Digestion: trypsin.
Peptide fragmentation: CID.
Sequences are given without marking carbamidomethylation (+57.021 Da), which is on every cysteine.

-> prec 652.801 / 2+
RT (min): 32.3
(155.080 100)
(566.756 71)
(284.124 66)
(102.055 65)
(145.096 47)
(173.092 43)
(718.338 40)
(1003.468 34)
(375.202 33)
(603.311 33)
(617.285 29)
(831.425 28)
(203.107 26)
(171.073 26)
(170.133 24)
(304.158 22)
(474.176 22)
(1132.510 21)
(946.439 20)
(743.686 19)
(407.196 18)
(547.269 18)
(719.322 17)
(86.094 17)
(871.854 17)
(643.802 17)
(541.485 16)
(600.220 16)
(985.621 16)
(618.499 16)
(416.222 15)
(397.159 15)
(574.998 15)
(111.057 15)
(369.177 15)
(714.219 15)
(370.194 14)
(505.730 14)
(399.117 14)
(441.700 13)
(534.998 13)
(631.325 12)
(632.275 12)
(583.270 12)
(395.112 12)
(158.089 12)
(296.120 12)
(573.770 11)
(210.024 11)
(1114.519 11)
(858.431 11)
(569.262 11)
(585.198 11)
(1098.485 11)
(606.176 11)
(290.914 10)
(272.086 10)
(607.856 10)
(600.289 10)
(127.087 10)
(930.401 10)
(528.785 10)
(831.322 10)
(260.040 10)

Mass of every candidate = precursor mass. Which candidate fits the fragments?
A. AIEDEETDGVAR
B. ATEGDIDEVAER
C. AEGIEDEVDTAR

The answer is B. Matched b and y fragment ions: 1 for A, 15 for B and 1 for C.

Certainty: secure
Ion assignments: y2 304.158, y3 375.202, y5 603.311, y6 718.338, y7 831.425, y7++ 416.222, y8 946.439, y9 1003.468, y10 1132.510, y10++ 566.756, y11++ 617.285, b2 173.092, b5 474.176, b8 831.322, b9 930.401, y10-H2O 1114.519, b2-H2O 155.080, b3-H2O 284.124, b6-H2O 569.262, a2 145.096, precursor-H2O++ 643.802, immonium L/I 86.094, immonium E 102.055